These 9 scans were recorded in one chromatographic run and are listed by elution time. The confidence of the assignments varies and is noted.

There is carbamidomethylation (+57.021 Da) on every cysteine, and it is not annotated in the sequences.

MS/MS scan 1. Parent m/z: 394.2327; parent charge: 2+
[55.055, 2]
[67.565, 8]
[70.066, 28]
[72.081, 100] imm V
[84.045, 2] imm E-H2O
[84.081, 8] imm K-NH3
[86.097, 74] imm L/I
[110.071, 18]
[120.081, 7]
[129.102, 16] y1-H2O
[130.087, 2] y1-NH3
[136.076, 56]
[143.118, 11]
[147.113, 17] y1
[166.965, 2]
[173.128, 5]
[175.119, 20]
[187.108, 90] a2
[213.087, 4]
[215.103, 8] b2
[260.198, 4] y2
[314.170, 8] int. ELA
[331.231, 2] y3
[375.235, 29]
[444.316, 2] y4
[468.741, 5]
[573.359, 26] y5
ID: DVELAIK
P(correct): 90%
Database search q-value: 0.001; Protein: Integration host factor subunit beta (ihfB, P0A128); Protein positions: 21-27; Organism: Pseudomonas putida

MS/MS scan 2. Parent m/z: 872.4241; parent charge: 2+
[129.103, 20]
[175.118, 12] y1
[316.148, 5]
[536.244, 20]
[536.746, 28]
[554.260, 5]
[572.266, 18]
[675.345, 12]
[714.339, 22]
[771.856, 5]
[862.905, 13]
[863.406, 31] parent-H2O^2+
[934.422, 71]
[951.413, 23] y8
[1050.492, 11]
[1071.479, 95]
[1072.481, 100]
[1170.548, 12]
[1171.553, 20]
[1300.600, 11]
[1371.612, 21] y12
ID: KMIASYVGENAEFER
P(correct): 90%
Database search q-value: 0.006; Protein: 3-oxoadipate CoA-transferase (atoA, Q88I79); Protein positions: 75-89; Organism: Pseudomonas putida

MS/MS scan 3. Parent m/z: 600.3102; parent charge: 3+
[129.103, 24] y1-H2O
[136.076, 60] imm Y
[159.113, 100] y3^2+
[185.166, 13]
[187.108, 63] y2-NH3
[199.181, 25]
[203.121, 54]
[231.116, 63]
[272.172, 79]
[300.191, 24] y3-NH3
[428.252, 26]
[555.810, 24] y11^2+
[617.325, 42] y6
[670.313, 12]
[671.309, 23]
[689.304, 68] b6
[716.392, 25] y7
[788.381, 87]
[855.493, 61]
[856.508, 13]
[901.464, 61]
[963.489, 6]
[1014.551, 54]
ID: YSMHGIPPSLVDQGLGK
P(correct): 90%
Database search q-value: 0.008; Protein: Dehydrogenase subunit (PP_1661, Q88MB3); Protein positions: 194-210; Organism: Pseudomonas putida

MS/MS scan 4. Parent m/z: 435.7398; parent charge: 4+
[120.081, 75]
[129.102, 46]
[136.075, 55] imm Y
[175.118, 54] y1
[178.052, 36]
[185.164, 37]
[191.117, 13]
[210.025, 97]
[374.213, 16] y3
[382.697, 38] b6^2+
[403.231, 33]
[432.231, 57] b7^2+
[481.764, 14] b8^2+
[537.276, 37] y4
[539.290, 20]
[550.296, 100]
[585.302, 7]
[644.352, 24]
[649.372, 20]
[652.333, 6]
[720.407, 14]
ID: MRHPLEVVLQYAQR
P(correct): 90%
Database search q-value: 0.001; Protein: D-2-hydroxyglutarate dehydrogenase (ydiJ, Q88EH0); Protein positions: 993-1006; Organism: Pseudomonas putida

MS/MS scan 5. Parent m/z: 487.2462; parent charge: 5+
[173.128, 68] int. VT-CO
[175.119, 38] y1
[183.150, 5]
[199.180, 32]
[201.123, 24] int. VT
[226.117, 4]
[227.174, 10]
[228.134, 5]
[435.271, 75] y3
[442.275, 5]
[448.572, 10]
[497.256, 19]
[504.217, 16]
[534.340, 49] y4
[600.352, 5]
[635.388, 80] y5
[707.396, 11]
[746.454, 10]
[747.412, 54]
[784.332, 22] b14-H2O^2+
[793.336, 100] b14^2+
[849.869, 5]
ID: MCATGHRPICQDTGIVTVFIR
P(correct): 90%
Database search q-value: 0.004; Protein: Fumarate hydratase class I (PP_0897, Q88PF3); Protein positions: 57-77; Organism: Pseudomonas putida

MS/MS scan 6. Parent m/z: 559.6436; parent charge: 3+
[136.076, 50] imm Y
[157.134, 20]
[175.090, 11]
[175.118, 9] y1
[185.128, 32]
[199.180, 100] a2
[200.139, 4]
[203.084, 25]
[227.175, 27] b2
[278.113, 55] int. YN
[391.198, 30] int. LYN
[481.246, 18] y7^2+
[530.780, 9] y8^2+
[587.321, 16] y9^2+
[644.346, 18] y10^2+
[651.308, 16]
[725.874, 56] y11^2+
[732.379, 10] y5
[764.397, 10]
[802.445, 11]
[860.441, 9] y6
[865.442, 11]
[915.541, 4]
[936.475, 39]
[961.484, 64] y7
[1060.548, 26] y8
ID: LLYNLVTQNKWER
P(correct): 99%
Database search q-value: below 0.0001; Protein: ATP-dependent RNA helicase RhlB (rhlB, Q88NB7); Protein positions: 247-259; Organism: Pseudomonas putida

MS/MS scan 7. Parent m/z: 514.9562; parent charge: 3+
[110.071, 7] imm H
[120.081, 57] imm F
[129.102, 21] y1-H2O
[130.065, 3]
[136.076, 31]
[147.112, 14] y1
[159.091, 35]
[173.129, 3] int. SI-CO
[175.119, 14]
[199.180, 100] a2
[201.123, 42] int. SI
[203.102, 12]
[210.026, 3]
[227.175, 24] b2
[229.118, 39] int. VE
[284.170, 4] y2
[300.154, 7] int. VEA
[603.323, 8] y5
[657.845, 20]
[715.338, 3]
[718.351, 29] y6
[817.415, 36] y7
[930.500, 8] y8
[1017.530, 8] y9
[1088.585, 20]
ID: LIVEASIVDAFTHK
P(correct): 99%
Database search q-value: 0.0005; Protein: NAD+-dependent succinate semialdehyde dehydrogenase (sad-II, Q88I50); Protein positions: 273-286; Organism: Pseudomonas putida

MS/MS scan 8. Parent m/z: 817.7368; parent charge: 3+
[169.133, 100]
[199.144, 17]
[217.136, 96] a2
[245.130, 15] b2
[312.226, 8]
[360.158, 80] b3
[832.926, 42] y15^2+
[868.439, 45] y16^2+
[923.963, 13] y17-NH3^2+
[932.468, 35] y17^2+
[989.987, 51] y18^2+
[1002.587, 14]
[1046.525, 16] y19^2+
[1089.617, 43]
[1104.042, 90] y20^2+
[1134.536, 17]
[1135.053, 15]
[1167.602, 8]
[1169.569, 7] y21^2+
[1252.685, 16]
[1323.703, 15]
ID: LMDLDQAALVDAFDRYTGTHAK
P(correct): 90%
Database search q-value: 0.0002; Protein: Transcriptional regulator, Cro/CI family (PP_0852, Q88PJ8); Protein positions: 72-93; Organism: Pseudomonas putida

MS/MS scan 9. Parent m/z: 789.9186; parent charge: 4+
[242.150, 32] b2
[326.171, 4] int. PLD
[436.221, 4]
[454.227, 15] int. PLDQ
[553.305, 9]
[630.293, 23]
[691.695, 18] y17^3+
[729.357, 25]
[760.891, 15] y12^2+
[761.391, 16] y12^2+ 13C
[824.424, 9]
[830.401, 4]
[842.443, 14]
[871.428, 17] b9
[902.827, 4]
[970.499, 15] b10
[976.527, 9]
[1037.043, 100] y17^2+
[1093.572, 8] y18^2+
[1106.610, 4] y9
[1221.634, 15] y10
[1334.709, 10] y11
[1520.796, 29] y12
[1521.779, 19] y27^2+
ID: LQPGTATMAVIPLDQVWIDANFKETQLR selected as M+1
P(correct): 65%
Other contenders: LQPGTATMAVIPLNEVWIDANFKETQLR selected as M+1 (25%)

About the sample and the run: The biological source of the sample is Pseudomonas putida KT2440. Conditions of this sample: strain: PaW85 (KT2440 isogenic); material: whole cells; genotype: wild type; medium: M9 glucose + casamino acids; time: mid-log phase. Digestion: trypsin. The instrument used was LTQ Orbitrap XL.